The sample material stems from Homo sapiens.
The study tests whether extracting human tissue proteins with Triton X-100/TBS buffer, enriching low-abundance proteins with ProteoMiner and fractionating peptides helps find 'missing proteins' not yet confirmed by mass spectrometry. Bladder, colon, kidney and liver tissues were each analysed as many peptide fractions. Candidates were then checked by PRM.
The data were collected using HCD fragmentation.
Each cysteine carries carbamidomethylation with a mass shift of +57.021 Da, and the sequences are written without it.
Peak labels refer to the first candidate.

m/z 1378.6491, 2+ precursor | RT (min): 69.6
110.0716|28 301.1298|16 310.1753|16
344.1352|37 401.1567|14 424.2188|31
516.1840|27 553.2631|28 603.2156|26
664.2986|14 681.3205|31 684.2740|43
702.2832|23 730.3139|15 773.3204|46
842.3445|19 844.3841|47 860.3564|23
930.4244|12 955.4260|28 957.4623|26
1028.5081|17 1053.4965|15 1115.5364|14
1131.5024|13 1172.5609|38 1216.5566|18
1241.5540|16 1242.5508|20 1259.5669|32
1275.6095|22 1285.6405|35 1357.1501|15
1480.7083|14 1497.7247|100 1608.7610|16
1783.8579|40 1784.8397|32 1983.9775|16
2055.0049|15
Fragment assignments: 1497.7247 = y13 | 844.3841 = y6 | 773.3204 = b7 | 684.2740 = b6-H2O | 1783.8579 = y16 | 1172.5609 = y10 | 344.1352 = b2 | 1285.6405 = y11 | 1259.5669 = b12 | 681.3205 = y5 | 424.2188 = y3 | 110.0716 = Imm-H | 553.2631 = y4 | 955.4260 = b9-H2O | 516.1840 = b4 | 603.2156 = b5 | 957.4623 = y7 | 702.2832 = b6 | 860.3564 = b8 | 1275.6095 = y24++ | 1242.5508 = b12-NH3 | 842.3445 = b8-H2O | 1028.5081 = y8 | 1241.5540 = b12-H2O | 1608.7610 = y14-NH3 | 310.1753 = y2 | 1983.9775 = y18 | 2055.0049 = y19 | 1480.7083 = y13-NH3 | 664.2986 = y5-NH3 | 1115.5364 = y9 | 401.1567 = b3 | 1131.5024 = b11
Best match: [+43.0058]-YHGDSVASLGTQPDLGSALYQENYK
Conf.: 99%
Modified residues: carbamylation on the N-terminus
Precursor mass error: +4.0 ppm
Explained intensity: 88%
Bond coverage: 21 of 24
Order taken from the database: G10-T11, P13-D14, Y24-K25